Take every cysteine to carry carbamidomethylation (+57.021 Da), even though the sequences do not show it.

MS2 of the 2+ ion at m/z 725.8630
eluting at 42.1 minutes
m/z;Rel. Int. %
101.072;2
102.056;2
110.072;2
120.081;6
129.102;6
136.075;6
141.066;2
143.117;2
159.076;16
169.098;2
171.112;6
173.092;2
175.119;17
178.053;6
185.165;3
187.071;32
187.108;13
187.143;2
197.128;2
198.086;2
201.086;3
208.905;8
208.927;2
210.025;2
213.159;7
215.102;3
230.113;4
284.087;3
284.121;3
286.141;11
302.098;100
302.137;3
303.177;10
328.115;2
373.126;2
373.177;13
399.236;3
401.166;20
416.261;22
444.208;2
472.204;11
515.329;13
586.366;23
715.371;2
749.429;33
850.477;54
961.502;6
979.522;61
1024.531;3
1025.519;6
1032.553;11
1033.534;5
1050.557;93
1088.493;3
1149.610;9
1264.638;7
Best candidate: DADVAETYAVLQR [0.99]
Mods: none
Molecular formula: C62H99N17O23
Theoretical neutral mass: 1449.7100 Da
Precursor mass error: +1.0 ppm
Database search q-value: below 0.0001
Protein match: X-Pro dipeptidase (RAM_24805, A0A9R0UA34)
Position in protein: 259-271
Stretches of unproven order: D1-A2
Peak assignments:
- Imm-Q, 101.07
- Imm-E, 102.06
- Imm-Y, 136.08
- internal-VA-CO, 143.12
- a(2), 159.08
- internal-VA, 171.11
- internal-AE-CO, 173.09
- y(1), 175.12
- internal-VL-CO, 185.17
- b(2), 187.07
- internal-DV-CO, 187.11
- internal-AE, 201.09
- internal-VL, 213.16
- internal-DV, 215.10
- b(3)-H2O, 284.09
- internal-AET-H2O, 284.12
- internal-ADV, 286.14
- b(3), 302.10
- internal-AET, 302.14
- y(2), 303.18
- y(3)-NH3, 399.24
- b(4), 401.17
- y(3), 416.26
- a(5), 444.21
- b(5), 472.20
- y(4), 515.33
- y(5), 586.37
- y(6), 749.43
- y(7), 850.48
- y(8)-H2O, 961.50
- y(8), 979.52
- y(9)-H2O, 1032.55
- y(9)-NH3, 1033.53
- y(9), 1050.56

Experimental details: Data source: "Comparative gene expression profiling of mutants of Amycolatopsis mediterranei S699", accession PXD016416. The sample was prepared from Amycolatopsis mediterranei S699. Cleaved with trypsin. Spectra were acquired on Q Exactive.